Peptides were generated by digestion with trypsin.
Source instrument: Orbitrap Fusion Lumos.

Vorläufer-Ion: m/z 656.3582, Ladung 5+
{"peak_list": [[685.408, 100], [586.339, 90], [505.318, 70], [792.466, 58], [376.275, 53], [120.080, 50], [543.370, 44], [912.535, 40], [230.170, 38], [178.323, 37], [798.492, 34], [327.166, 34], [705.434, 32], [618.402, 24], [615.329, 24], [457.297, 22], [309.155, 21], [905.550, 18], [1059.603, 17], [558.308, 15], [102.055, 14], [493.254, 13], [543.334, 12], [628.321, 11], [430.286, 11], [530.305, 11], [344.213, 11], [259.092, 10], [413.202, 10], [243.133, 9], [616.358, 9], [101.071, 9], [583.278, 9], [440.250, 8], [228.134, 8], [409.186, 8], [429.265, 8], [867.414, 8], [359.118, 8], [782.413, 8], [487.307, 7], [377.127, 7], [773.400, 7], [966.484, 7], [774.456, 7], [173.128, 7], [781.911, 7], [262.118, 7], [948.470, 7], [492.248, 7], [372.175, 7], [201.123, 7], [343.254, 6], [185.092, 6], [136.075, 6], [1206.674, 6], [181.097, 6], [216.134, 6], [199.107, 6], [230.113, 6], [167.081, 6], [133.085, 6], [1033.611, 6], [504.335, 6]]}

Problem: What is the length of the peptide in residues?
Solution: A total of 24 residues.

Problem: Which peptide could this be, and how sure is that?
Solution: [TMT6plex]-NLEVLNFFNNQIEELPTQISSLQ[Deamidated]K[TMT6plex]
Conf.: high

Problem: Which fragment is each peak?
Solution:
101.071  imm(Q)
102.055  imm(E)
120.080  imm(F)
173.128  int(IS-CO)
181.097  int(PT-H2O)
199.107  int(PT)
201.123  int(IS)
228.134  int(LN)
230.113  int(TQ)
230.170  whole tag
243.133  int(LE)
259.092  int(EE)
262.118  int(NF)
309.155  int(PTQ-H2O)
327.166  int(PTQ)
344.213  b1
372.175  int(IEE)
376.275  y1
409.186  int(NFF)
440.250  int(LPTQ)
457.297  b2
487.307  y2-H2O
505.318  y2
586.339  b3
616.358  y9²⁺
618.402  y3
685.408  b4
705.434  y4
774.456  y5-H2O
792.466  y5
798.492  b5
905.550  y6
912.535  b6
1033.611  y7
1059.603  b7
1206.674  b8

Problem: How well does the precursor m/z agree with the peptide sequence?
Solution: The error is -3.1 ppm, given a calculated m/z of 656.3602.

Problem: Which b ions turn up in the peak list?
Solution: b1, b2, b3, b4, b5, b6, b7 and b8.

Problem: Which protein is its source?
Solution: Ras suppressor protein 1 (Rsu1, Q01730), residues 64 to 87.

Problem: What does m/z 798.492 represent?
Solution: You are looking at b5 at m/z 798.492, which corresponds to the first 5 residues (NLEVL), charge 1+.